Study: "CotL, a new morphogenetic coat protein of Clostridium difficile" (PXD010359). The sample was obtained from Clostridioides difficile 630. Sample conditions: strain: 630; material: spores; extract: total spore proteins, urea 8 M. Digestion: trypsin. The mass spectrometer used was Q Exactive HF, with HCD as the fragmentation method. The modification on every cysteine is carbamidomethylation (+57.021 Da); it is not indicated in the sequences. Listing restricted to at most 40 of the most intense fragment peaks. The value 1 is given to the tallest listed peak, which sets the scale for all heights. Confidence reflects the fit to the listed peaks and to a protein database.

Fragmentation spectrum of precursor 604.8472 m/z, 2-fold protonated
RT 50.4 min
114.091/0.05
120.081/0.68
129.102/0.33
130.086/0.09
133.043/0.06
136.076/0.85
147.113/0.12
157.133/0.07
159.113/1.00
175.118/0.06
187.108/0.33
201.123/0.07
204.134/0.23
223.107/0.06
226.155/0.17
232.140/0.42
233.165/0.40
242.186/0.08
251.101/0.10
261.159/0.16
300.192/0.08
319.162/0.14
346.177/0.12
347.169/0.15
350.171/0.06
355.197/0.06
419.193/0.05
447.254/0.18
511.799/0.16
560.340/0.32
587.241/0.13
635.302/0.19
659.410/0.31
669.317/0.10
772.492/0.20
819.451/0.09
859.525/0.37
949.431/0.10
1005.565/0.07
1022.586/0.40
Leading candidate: SVYSLVLKDGK (0.99)
Monoisotopic mass: 1207.6812 Da | Precursor mass error: -1.2 ppm | Share of listed intensity explained: 65% | Bond coverage: 9 of 10 | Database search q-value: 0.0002 | Source protein: Fis family transcriptional regulator (BN1095_340190, A0A031WGU9) | Position in protein: 53-63 | Neutral mass: 1207.680 Da | Stretches of unproven order: S1-V2
Matched peaks:
| m/z | ion |
|---|---|
| 129.102 | y1-H2O+ |
| 130.086 | y1-NH3+ |
| 136.076 | imm. Y |
| 147.113 | y1+ |
| 159.113 | a2+ |
| 187.108 | b2+ |
| 201.123 | int(SL) |
| 204.134 | y2+ |
| 223.107 | int(YS-CO) |
| 242.186 | int(LK) |
| 251.101 | int(YS) |
| 300.192 | int(SLV) |
| 319.162 | y3+ |
| 350.171 | b3+ |
| 419.193 | b4-H2O+ |
| 447.254 | y4+ |
| 511.799 | y9++ |
| 560.340 | y5+ |
| 659.410 | y6+ |
| 772.492 | y7+ |
| 859.525 | y8+ |
| 1005.565 | b9+ |
| 1022.586 | y9+ |